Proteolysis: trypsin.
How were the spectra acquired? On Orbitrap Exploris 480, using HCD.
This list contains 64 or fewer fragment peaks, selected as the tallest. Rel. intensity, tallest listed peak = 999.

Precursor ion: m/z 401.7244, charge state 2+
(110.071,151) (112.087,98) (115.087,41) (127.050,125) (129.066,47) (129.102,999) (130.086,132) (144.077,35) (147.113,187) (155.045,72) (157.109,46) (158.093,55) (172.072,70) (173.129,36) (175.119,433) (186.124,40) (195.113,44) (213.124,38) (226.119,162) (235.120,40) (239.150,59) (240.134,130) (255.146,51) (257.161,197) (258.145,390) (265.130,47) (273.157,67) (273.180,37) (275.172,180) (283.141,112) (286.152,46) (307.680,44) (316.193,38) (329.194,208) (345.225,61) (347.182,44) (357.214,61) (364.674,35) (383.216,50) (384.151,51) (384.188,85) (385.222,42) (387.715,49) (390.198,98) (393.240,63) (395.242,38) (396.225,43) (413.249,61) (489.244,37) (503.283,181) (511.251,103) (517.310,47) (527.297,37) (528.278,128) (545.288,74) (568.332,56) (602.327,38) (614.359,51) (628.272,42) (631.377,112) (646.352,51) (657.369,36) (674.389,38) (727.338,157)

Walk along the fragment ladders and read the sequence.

Neutral mass 801.434 Da (precursor m/z 401.7244, 2+).

y series, C-terminal residue first, counted from water plus a proton (19.018):
y1 147.113: +128.095 = K
y2 275.172: +128.059 = Q
y3 390.198: +115.026 = D
y4 503.283: +113.085 = L/I
y5 631.377: +128.094 = K
From the final y ion to the full peptide (MH+): 171.06 = a gap that could be G + N

b series | from N-terminus | start H+ (1.007):
b2 172.072: +171.065 = a gap that could be G + N
b4 413.249: +241.177 = a gap that could be K + L/I
b5 528.278: +115.029 = D
The whole peptide (MH+ - H2O) lies 256.15 above the last b ion, matching a gap that could be K + Q

These singly charged ions give only part of the sequence: (171.065 Da)KLDQK. Mass does not tell L from I, so L stands for either.

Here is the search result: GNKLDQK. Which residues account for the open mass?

GN weighs 171.064, for the gap of 171.065.
The whole peptide comes to 801.434 Da, against 801.434 measured.

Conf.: very high
Marked peaks: 129.102 (y1-H2O) | 130.086 (y1-NH3) | 144.077 (a2) | 147.113 (y1) | 155.045 (b2-NH3) | 172.072 (b2) | 257.161 (y2-H2O) | 258.145 (y2-NH3) | 275.172 (y2) | 283.141 (b3-NH3) | 307.680 (y5-NH3++) | 316.193 (y5++) | 357.214 (int(KLD)) | 390.198 (y3) | 395.242 (b4-H2O) | 396.225 (b4-NH3) | 413.249 (b4) | 503.283 (y4) | 511.251 (b5-NH3) | 528.278 (b5) | 631.377 (y5)